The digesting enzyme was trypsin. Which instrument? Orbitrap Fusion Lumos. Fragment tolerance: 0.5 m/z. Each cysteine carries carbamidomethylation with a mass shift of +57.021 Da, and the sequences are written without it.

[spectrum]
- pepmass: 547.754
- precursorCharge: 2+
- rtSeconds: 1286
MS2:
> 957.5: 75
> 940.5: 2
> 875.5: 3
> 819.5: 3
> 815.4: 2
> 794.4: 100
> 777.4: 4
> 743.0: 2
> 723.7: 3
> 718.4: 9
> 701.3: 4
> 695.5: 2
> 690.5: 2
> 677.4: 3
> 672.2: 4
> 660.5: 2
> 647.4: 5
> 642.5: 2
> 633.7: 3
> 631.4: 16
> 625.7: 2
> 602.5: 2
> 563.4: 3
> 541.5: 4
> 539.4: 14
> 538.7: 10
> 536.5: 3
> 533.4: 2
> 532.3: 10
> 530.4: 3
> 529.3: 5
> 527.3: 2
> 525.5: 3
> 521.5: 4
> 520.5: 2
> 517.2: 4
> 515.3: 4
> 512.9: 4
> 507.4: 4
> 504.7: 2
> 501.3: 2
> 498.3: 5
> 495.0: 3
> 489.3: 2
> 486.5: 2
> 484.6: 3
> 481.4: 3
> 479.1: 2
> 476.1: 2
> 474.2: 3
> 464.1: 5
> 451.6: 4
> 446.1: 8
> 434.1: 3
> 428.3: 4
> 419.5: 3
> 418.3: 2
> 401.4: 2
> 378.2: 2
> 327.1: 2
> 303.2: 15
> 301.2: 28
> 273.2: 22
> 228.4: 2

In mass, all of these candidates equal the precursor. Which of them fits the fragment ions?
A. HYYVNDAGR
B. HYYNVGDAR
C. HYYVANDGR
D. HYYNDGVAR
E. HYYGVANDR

A, that is, HYYVNDAGR. Match counts for b and y ions: 11 for A, 9 for B, 8 for C, 7 for D and 7 for E.

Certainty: 0.99
Ions assigned:
273.2  a(2)
301.2  b(2)
303.2  y(3)
418.3  y(4)
446.1  b(3)-H2O
515.3  y(5)-NH3
532.3  y(5)
533.4  y(5) isotope
538.7  precursor-H2O^2
563.4  b(4)
631.4  y(6)
677.4  b(5)
777.4  y(7)-NH3
794.4  y(7)
940.5  y(8)-NH3
957.5  y(8)